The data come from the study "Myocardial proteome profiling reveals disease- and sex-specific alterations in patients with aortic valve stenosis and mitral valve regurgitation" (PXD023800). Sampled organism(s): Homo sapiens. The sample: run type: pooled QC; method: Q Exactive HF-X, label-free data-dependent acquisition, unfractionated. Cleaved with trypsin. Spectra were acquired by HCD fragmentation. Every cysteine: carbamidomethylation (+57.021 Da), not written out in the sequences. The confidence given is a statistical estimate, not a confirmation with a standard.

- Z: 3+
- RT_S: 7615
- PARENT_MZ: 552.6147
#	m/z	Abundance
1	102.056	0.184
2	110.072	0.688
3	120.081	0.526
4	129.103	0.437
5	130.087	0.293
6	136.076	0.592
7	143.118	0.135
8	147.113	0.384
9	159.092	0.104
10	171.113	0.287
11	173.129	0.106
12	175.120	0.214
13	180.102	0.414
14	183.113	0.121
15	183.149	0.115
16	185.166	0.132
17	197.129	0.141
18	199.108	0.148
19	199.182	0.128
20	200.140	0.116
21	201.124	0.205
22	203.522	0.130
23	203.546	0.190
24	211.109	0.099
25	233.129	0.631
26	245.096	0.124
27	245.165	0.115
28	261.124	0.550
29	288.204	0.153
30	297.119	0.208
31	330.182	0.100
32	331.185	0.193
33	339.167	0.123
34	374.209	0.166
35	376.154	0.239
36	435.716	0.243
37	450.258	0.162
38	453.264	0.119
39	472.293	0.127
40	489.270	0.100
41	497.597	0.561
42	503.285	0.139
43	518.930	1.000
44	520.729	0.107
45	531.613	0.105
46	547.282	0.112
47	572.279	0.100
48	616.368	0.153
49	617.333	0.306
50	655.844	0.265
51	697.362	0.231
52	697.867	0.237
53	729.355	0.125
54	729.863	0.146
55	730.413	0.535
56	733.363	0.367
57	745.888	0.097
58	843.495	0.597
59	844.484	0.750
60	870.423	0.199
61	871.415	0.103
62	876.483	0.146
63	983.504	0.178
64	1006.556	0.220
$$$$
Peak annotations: 147.113: y1 +K | 547.282: y5 | 733.363: y6 +W | 870.423: y7 +H | 435.716: y7++ | 983.504: y8 +L | 655.844: y11++ +DLV | 729.355: y12++ +M[Oxidation] | 518.930: y13+++ +P | 199.108: b2 +TP | 129.103: y1-H2O | 130.087: y1-NH3 | 697.362: y12-CH4SO++ | 171.113: a2 | 376.154: internal M[Oxidation]DL | 572.279: internal PM[Oxidation]DLV | 110.072: Imm-H | 159.092: Imm-W | 697.867: y12-CH4SO++ M+1
Top hit: TPM[Oxidation]DLVLHWQNGTK [near certain]
Chemical formula: C73H114N20O22S
Calculated monoisotopic mass: 1654.8137 Da
Share of listed intensity explained: 35%
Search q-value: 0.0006
Observed mass: 1654.822 Da
Residues whose order the peaks leave open: D4-V6, Q10-T13